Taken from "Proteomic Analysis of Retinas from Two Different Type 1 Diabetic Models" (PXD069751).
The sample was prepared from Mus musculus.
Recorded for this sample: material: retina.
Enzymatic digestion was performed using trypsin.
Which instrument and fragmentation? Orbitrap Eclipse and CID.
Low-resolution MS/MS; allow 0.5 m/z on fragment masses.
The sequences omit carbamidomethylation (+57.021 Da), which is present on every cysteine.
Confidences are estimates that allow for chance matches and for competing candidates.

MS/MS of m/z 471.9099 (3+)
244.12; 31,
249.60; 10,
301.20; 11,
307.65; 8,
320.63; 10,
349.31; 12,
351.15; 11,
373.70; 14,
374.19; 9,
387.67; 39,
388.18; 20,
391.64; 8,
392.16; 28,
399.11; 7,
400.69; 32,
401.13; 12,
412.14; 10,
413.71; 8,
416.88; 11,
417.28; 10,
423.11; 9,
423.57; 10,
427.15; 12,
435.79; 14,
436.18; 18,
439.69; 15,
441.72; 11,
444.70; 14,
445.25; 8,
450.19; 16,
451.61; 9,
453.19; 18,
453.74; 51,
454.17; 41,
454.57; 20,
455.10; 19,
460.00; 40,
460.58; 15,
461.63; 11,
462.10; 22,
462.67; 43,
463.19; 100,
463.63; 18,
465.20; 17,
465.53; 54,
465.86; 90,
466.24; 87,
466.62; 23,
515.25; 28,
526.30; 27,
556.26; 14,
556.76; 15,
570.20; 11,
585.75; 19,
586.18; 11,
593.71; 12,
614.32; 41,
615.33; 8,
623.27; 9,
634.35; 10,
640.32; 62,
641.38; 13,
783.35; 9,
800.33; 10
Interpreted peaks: 244.12 [y2], 307.65 [b6 2+], 320.63 [y7 2+], 387.67 [b7 2+], 391.64 [y8-H2O 2+], 400.69 [y8 2+], 412.14 [y4], 444.70 [b8 2+], 450.19 [y9 2+], 465.86 [parent-H2O 3+], 515.25 [b5], 526.30 [y6], 585.75 [b12 2+], 593.71 [y12 2+], 614.32 [b6], 615.33 [b6 isotope], 634.35 [b13 2+ or y13-H2O 2+], 640.32 [y7], 641.38 [y7 isotope], 800.33 [y8]
Hits:
- KVGTEVCNGGPAPK 0.99
Modified residues: only the fixed ones
Molecular formula: C59H100N18O20S
Theoretical neutral mass: 1412.7082 Da
Error: -0.2 ppm
Intensity explained: 35%
Measured neutral mass: 1412.708 Da
Order not shown by the fragments: K1-V2, G3-E5, P11-A12, P13-K14